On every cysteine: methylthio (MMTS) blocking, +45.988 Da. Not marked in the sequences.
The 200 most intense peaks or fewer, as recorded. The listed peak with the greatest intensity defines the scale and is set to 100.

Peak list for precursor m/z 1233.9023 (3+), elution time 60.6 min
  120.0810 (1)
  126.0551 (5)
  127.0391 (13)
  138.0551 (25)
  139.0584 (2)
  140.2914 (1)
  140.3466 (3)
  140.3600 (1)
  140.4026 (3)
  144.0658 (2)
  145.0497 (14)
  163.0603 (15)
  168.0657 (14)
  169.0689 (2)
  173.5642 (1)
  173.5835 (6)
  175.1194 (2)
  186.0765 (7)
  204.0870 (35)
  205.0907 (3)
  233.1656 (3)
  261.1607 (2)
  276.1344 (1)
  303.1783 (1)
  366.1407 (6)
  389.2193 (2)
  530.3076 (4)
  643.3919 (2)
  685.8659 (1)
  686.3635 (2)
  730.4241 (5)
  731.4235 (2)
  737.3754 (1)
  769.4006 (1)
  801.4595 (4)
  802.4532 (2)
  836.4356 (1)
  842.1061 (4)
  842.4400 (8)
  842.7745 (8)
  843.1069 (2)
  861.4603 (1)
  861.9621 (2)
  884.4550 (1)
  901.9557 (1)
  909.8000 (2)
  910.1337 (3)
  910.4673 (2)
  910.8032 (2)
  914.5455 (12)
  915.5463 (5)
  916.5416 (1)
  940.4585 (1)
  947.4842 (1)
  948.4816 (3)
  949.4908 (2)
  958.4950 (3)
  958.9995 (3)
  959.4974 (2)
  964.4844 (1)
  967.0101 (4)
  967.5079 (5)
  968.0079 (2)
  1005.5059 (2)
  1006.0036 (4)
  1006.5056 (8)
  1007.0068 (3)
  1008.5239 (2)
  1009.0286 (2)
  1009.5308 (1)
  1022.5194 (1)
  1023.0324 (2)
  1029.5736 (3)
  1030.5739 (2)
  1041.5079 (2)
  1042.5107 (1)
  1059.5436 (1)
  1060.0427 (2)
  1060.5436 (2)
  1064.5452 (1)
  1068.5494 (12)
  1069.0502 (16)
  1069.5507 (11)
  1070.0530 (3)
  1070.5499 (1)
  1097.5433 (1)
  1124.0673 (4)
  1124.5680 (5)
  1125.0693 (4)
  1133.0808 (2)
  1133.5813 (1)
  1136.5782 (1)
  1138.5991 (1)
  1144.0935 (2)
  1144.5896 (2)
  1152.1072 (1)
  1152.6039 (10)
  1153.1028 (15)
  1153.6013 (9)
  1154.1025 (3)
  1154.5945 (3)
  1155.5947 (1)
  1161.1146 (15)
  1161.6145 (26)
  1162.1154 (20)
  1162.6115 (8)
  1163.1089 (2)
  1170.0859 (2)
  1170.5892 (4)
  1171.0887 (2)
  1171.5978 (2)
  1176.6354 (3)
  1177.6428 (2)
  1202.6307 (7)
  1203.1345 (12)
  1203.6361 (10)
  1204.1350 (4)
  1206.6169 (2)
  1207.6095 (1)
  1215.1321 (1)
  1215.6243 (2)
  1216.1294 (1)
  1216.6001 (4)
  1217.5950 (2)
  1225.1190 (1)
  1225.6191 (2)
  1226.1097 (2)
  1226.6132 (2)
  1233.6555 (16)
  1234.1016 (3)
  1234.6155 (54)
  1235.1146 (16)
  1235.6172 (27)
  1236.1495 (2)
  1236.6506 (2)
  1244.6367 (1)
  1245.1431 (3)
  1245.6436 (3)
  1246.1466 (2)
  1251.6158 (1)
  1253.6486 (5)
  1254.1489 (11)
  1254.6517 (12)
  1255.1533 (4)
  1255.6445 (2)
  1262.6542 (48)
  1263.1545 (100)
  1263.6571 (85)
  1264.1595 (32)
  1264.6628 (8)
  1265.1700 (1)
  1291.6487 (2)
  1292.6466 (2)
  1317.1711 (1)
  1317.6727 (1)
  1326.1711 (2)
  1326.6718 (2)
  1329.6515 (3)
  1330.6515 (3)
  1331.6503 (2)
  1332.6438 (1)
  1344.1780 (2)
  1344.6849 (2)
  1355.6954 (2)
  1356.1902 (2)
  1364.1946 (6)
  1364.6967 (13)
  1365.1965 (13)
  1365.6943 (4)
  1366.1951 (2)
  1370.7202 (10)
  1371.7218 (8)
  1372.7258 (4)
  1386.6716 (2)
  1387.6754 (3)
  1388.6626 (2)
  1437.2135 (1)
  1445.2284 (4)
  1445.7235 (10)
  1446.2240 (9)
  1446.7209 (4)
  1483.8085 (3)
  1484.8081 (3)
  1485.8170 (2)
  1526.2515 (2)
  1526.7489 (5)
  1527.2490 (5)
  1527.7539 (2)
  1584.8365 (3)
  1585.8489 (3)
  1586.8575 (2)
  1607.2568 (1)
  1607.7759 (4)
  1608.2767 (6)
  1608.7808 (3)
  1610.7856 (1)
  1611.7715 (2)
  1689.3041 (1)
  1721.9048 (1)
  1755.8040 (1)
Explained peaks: 175.1194 y1, 303.1783 y2, 530.3076 y4, 643.3919 y5, 730.4241 y6, 801.4595 y7, 914.5455 y8, 1029.5736 y9, 1176.6354 y10, 1370.7202 y12, 685.8659 y12(2+), 1483.8085 y13, 1721.9048 y15, 861.4603 y15(2+), 967.0101 y17(2+), 261.1607 b2, 389.2193 b3, 737.3754 b6, 1292.6466 b11, 958.4950 y17-NH3(2+), 1022.5194 y18-NH3(2+), 233.1656 a2, 1264.6628 a11, 138.0551 HexNAc fragment oxonium, 144.0658 HexNAc fragment oxonium, 168.0657 HexNAc-2H2O oxonium, 186.0765 HexNAc-H2O oxonium, 204.0870 HexNAc oxonium, 366.1407 HexHexNAc oxonium, 842.1061 Y1(3+), 909.8000 Y2(3+), 1161.1146 Y0(2+), 1262.6542 Y1(2+), 1364.1946 Y2(2+), 1445.2284 Y3(2+), 1526.2515 Y4(2+), 276.1344 FQ internal, 139.0584 HexNAc fragment oxonium+i, 169.0689 HexNAc-2H2O oxonium+i, 205.0907 HexNAc oxonium+i, 686.3635 y12(2+)+i, 731.4235 y6+i, 842.4400 Y1(3+)+i, 842.7745 Y1(3+)+2i, 843.1069 Y1(3+)+3i, 861.9621 y15(2+)+i, 910.1337 Y2(3+)+i, 910.4673 Y2(3+)+2i, 910.8032 Y2(3+)+3i, 915.5463 y8+i, 916.5416 y8+2i, 958.9995 y17-NH3(2+)+i, 959.4974 y17-NH3(2+)+2i, 967.5079 y17(2+)+i, 968.0079 y17(2+)+2i, 1030.5739 y9+i, 1161.6145 Y0(2+)+i, 1162.1154 Y0(2+)+2i, 1162.6115 Y0(2+)+3i, 1177.6428 y10+i, 1263.1545 Y1(2+)+i, 1263.6571 Y1(2+)+2i, 1264.1595 Y1(2+)+3i, 1364.6967 Y2(2+)+i, 1365.1965 Y2(2+)+2i, 1365.6943 Y2(2+)+3i, 1371.7218 y12+i, 1372.7258 y12+2i, 1445.7235 Y3(2+)+i, 1446.2240 Y3(2+)+2i, 1446.7209 Y3(2+)+3i, 1484.8081 y13+i, 1485.8170 y13+2i, 1526.7489 Y4(2+)+i, 1527.2490 Y4(2+)+2i, 1527.7539 Y4(2+)+3i
Possible identities:
1. LFQPN[+1378.4757]HTIHGFDLASINIQR 90%
Theoretical neutral mass: 3698.6833 Da | Precursor error: +0.5 ppm | Intensity explained: 56% | Cleavages seen: 15 of 19 | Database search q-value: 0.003 | Protein: Lactoperoxidase (Lpo, Q5SW46) | Protein positions: 536-555 | Measured neutral mass: 3698.685 Da

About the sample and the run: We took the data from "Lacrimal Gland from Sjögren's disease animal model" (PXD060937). In terms of species, the sample is from Mus musculus. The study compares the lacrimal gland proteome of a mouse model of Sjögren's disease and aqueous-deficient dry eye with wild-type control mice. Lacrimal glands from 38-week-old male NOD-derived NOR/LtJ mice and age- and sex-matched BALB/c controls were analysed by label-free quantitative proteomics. Lacrimal glands lysed in 8 M urea buffer, sonicated; 200 µg protein digested with trypsin/Lys-C on S-Trap; nanoLC (C18, 120 min gradient) on Orbitrap Fusion, DDA top-20 HCD, label-free quantitation. The sample: material: lacrimal gland; strain: NOR/LtJ (NOD-derived); health: Sjögren's disease model (dry eye); time: 38 weeks of age; extract: urea lysate, S-Trap tryptic digest. The protein sample was treated with trypsin for digestion. The instrument in this experiment was Orbitrap Fusion ETD; ions were fragmented by HCD.